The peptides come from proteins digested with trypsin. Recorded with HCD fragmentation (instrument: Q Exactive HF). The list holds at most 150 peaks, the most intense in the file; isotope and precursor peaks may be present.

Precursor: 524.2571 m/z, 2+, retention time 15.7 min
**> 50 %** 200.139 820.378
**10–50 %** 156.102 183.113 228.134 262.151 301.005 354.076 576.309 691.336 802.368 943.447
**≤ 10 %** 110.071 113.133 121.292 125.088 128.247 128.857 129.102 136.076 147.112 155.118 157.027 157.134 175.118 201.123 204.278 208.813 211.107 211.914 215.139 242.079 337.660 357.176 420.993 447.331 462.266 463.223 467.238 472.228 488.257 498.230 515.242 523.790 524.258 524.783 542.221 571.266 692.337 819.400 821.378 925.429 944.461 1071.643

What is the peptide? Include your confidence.
NLEDNK[+72.0211]SR
Confidence: high
Other possibilities: n/a

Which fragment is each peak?
175.118 (y1) | 200.139 (a2) | 211.107 (b2-NH3) | 228.134 (b2) | 262.151 (y2) | 337.660 (y5-NH3(2+)) | 357.176 (b3) | 462.266 (y3) | 467.238 (y7(2+)) | 524.258 (parent(2+)) | 576.309 (y4) | 691.336 (y5) | 692.337 (y5 isotope) | 802.368 (y6-H2O) | 820.378 (y6) | 821.378 (y6 isotope)

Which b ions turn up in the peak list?
b2 and b3.

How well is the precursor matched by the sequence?
Taking 524.2569 as the calculated m/z, the error equals +0.4 ppm.

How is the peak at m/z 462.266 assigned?
Peak m/z 462.266 -> y3: the last 3 residues (KSR), charge 1+.

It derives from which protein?
Enoyl-CoA delta isomerase 1, mitochondrial (LOC113211171, A0A6J1T3M9, Frankliniella occidentalis), residues 77 to 84.